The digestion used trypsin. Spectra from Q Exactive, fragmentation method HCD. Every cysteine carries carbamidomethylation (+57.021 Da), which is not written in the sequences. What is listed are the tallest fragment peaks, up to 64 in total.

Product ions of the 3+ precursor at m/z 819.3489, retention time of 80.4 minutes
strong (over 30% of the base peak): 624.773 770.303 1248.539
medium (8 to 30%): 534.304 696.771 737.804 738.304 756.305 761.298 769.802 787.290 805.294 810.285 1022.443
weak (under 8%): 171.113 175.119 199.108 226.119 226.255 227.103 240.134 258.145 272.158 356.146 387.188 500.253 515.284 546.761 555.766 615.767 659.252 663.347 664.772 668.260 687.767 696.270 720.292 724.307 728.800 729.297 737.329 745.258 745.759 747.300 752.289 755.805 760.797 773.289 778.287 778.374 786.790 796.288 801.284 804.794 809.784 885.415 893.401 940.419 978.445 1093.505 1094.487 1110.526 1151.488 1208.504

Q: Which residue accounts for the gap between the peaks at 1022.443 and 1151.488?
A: Gap 129.045: glutamate (E), residue mass 129.043.

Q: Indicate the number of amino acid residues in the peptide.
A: The peptide is 21 residues long.

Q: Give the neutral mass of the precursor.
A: With 1.00728 as the proton mass, (m/z − 1.00728) × 3 = 2455.025 Da.

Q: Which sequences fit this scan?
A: VATMDLNAS[Phospho]PQPEEDDEPYVR
Match confidence: 0.98

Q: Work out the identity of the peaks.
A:
y1	175.119
y4	534.304
y5	663.347
y6	778.374
y7	893.401
y8	1022.443
y9	1151.488
y10	1248.539
y10^2+	624.773
y12^2+	737.329
b2	171.113
b3	272.158
b11	1208.504
y10-H2O^2+	615.767
y19-H3PO4^2+	1094.487
b9-H3PO4	885.415
b11-H3PO4	1110.526
int(PEE)	356.146

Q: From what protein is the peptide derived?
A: mRNA guanylyltransferase (At3g09100, F4IYM6), residues 2 to 22 (shared; other genes: 2).

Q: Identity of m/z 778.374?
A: The peak at m/z 778.374 is y6: the last 6 residues (DEPYVR), charge 1+.